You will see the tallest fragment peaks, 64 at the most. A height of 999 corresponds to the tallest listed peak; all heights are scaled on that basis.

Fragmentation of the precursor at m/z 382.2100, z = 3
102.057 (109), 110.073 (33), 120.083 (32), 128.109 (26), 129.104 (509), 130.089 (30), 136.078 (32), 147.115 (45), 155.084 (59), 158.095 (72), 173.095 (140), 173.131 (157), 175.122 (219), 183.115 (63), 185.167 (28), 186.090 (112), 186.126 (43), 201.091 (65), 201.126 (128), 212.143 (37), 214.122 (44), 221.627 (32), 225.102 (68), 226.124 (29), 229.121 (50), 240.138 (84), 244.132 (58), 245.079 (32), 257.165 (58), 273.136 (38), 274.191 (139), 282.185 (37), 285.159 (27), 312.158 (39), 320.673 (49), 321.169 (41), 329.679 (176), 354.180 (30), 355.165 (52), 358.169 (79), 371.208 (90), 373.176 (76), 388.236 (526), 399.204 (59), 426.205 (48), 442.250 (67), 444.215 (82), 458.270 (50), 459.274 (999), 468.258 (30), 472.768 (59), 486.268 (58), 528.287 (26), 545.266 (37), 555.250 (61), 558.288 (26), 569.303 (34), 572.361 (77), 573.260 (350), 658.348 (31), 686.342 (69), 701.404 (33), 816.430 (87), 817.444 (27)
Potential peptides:
* AEKDEIANVR	near certain, 99%
Mods: none
Precursor error: +17.2 ppm
Intensity explained: 66%
Cleavages seen: 8 of 9
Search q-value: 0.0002
Protein: Chaperone protein ClpB (clpB, A0A2X0QM83)
Position in protein: 463-472
Organism: Brochothrix thermosphacta
Residues the ladder does not order: A1-E2
Fragment annotation:
175.122,y1
274.191,y2
388.236,y3
459.274,y4
572.361,y5
701.404,y6
816.430,y7
472.768,y8(2+)
201.091,b2
444.215,b4
573.260,b5
686.342,b6
158.095,y1-NH3
257.165,y2-NH3
371.208,y3-NH3
442.250,y4-NH3
221.627,y4-NH3(2+)
528.287,y9-H2O(2+)
312.158,b3-NH3
426.205,b4-H2O
555.250,b5-H2O
173.095,a2
545.266,a5
658.348,a6
186.090,int. AN
186.126,int. NV-CO
214.122,int. NV
244.132,int. KD
245.079,int. DE
285.159,int. ANV
355.165,int. EKD-H2O
358.169,int. DEI
373.176,int. EKD
102.057,imm(E)

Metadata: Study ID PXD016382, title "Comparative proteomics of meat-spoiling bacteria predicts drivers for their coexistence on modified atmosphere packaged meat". Experimental condition: material: bacterial cells; medium: meat simulation medium; time: exponential growth phase. The proteins had been digested by trypsin. Tandem mass spectra were obtained on Q Exactive HF-X by means of HCD fragmentation.